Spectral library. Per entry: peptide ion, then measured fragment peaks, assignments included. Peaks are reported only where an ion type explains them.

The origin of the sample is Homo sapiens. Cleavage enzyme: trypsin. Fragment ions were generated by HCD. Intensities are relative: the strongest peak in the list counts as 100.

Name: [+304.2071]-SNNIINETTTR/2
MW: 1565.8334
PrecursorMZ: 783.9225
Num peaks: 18
112.087 27 Imm-R-NH3
158.092 24 y1-NH3
175.119 100 y1
305.214 43 cleaved tag
392.248 29 b1
478.261 56 y4
506.288 23 b2
620.333 82 b3
705.419 35 a4
721.341 35 y6
733.418 66 b4
774.918 26 parent-H2O^2
775.415 60 parent-NH3^2
834.429 48 y7
846.501 50 b5
1089.585 37 b7
1175.598 26 y10
1190.624 27 b8
Confidence in the match: confident

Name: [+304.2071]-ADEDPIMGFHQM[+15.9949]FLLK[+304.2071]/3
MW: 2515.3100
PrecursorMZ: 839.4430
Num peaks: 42
110.071 81 Imm-H
120.081 27 Imm-F
183.149 4 PI-CO internal
211.144 4 PI internal
213.087 6 DP internal
266.124 12 HQ internal
285.135 3 FH internal
305.215 10 cleaved tag
342.156 3 GFH internal
348.257 4 a1
376.252 12 b1
451.321 55 y1
470.213 3 GFHQ internal
491.279 16 b2
564.404 33 y2
592.325 3 a3
620.320 11 b3
677.488 17 y3
683.334 3 PIMGFH internal
709.339 4 b10^2
709.841 8 b10^2 isotope
710.342 10 b10^2 2nd isotope
717.339 4 b4-H2O
735.347 100 b4
773.372 6 b11^2
824.556 19 y4
832.402 10 b5
907.593 19 y5-CH4SO
917.488 8 a6
927.479 3 b6-H2O
945.482 25 b6
971.593 4 y5
972.596 4 y5 isotope
1035.648 8 y6-CH4SO
1036.657 9 y6-CH4SO isotope
1076.526 7 b7
1077.523 8 b7 isotope
1133.545 12 b8
1134.545 14 b8 isotope
1252.620 4 a9
1280.612 11 b9
1281.616 15 b9 isotope
Confidence in the match: confident

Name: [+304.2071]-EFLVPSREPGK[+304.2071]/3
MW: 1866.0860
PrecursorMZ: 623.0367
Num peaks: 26
120.081 8 Imm-F
303.202 9 y3^2
305.216 31 cleaved tag
406.264 12 a1
434.258 57 b1
451.320 36 y1
508.342 32 y2
537.815 19 y7^2
553.332 12 a2
567.332 18 b7^2
581.326 66 b2
605.395 92 y3
631.857 13 b8^2
643.890 8 y9^2
644.394 12 y9^2 isotope
666.414 24 a3
694.410 100 b3
716.427 12 y4-H2O
717.426 25 y10^2
734.438 13 y4
765.486 10 a4
793.478 95 b4
1057.599 28 y7-NH3
1074.624 69 y7
1173.691 16 y8
1286.772 9 y9
Confidence in the match: confident

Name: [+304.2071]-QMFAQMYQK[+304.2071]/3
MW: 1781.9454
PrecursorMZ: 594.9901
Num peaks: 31
120.081 92 Imm-F
136.075 91 Imm-Y
191.117 3 FA-CO internal
200.103 14 AQ internal
219.112 6 FA internal
226.163 3 y1^2
260.106 3 QM internal
267.116 14 MY-CO internal
281.680 10 y2-NH3^2
292.129 4 YQ internal
295.110 3 MY internal
305.215 21 cleaved tag
347.172 3 FAQ internal
405.278 6 a1
433.273 53 b1
451.320 89 y1
536.317 9 a2
561.368 9 y2-H2O
562.349 22 y2-NH3
564.313 100 b2
579.378 41 y2
683.386 13 a3
711.382 63 b3
742.440 32 y3
754.421 5 a4
782.419 44 b4
856.460 3 y4-NH3
873.486 6 y4
882.482 10 a5
910.475 45 b5
1041.521 4 b6
Confidence in the match: confident